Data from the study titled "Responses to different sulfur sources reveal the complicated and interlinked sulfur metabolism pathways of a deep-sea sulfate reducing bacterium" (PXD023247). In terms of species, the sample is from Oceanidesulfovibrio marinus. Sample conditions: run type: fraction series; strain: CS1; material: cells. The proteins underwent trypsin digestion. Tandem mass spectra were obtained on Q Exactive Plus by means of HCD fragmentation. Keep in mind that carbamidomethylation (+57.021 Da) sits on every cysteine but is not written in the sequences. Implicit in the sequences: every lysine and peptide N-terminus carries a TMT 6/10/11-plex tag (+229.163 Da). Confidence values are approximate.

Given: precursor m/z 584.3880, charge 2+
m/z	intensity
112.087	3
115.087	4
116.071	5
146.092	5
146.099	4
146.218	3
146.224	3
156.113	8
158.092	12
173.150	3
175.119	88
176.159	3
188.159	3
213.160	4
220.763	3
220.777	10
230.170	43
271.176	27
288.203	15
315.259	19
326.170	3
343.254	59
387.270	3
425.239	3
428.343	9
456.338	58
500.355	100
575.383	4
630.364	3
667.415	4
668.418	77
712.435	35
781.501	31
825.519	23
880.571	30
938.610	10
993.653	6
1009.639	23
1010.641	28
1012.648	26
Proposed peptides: {"LLPDLVLR": 0.99}
Error: +2.1 ppm
Backbone bonds with an ion: 6 of 7
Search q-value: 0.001
Peak labels: 112.087 [imm. R-NH3], 158.092 [y1-NH3+], 175.119 [y1+], 213.160 [int LV], 230.170 [intact tag], 271.176 [y2-NH3+], 288.203 [y2+], 315.259 [a1+], 326.170 [int LPD], 343.254 [b1+], 387.270 [y3+], 425.239 [int PDLV], 428.343 [a2+], 456.338 [b2+], 500.355 [y4+], 575.383 [precursor-H2O++], 668.418 [b4+], 712.435 [y6+], 781.501 [b5+], 825.519 [y7+], 880.571 [b6+], 993.653 [b7+]